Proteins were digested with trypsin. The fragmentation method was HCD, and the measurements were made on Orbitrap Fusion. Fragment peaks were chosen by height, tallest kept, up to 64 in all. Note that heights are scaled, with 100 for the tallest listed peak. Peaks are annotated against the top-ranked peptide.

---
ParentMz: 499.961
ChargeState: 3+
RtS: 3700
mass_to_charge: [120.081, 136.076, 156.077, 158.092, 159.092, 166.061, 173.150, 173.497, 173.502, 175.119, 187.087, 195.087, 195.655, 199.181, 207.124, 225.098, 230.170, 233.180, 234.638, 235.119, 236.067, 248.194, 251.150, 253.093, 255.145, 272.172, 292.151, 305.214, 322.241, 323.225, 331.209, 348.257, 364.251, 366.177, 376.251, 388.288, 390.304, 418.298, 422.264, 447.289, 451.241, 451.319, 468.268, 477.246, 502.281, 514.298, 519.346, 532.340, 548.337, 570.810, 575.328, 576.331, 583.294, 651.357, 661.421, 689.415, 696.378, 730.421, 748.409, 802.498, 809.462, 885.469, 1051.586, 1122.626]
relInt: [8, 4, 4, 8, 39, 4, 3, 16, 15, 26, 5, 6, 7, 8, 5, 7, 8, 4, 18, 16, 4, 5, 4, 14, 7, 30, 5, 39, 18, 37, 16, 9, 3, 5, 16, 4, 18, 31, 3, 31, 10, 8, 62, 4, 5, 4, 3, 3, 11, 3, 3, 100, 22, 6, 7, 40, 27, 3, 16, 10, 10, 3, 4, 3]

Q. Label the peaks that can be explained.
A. 175.119 y1; 331.209 y3; 468.268 y4; 234.638 y4 2+; 583.294 y5; 292.151 y5 2+; 696.378 y6; 809.462 y7; 1051.586 y9; 1122.626 y10; 376.251 b1; 447.289 b2; 576.331 b3; 689.415 b4; 802.498 b5; 158.092 y1-NH3; 451.241 y4-NH3; 575.328 b8-H2O 2+; 348.257 a1; 548.337 a3; 661.421 a4; 195.087 int HG; 225.098 int DH-CO; 253.093 int DH; 366.177 int LDH; 305.214 cleaved tag

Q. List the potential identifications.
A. (tmtpro)-AAELLLDHGVR [very high]

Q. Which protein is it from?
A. Protein phosphatase 1 regulatory inhibitor subunit 16B (Ppp1r16b, D4AA72), residues 244 to 254; the same sequence is also encoded elsewhere (other genes: 1).